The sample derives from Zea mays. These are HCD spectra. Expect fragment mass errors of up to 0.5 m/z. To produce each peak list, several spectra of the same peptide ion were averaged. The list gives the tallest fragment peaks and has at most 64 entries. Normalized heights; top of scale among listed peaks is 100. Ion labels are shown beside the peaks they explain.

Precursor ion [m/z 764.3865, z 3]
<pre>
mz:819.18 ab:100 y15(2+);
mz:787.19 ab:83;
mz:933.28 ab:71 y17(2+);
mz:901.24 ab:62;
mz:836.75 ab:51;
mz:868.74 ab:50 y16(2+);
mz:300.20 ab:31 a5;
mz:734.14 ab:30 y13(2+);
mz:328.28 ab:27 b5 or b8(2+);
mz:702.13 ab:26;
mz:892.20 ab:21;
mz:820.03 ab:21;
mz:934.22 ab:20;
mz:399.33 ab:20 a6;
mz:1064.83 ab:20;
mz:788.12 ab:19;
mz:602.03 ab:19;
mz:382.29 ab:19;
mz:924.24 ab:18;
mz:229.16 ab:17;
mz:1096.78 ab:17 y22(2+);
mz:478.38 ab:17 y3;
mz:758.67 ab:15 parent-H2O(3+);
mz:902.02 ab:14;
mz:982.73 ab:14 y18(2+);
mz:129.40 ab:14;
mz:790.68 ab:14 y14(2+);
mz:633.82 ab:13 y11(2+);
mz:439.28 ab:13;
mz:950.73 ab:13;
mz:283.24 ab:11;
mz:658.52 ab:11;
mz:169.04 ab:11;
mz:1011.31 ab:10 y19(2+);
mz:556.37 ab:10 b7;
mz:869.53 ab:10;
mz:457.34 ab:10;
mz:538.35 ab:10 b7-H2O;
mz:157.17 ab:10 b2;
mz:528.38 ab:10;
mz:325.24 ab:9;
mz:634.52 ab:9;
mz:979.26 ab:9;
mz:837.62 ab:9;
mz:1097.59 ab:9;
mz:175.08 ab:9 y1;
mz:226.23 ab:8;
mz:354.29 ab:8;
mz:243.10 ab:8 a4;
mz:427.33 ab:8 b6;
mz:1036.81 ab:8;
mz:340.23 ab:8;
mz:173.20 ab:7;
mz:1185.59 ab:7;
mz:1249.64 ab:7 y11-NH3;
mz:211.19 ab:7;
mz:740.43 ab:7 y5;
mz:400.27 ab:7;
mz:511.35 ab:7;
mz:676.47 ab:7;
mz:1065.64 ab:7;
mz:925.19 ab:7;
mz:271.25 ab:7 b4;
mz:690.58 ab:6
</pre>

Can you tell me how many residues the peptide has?
Peptide length = 23 residues.

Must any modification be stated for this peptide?
Yes, the peptide is modified: oxidation on M19.

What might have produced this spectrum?
VGGGGVEVGISLPVASGDM[Oxidation]DRFR
Estimated probability: 99%
Runners-up: -

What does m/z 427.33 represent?
It is b6 at m/z 427.33: the first 6 residues (VGGGGV), charge 1+.

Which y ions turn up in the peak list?
y1, y3, y5, y11, y13, y14, y15, y16, y17, y18, y19 and y22.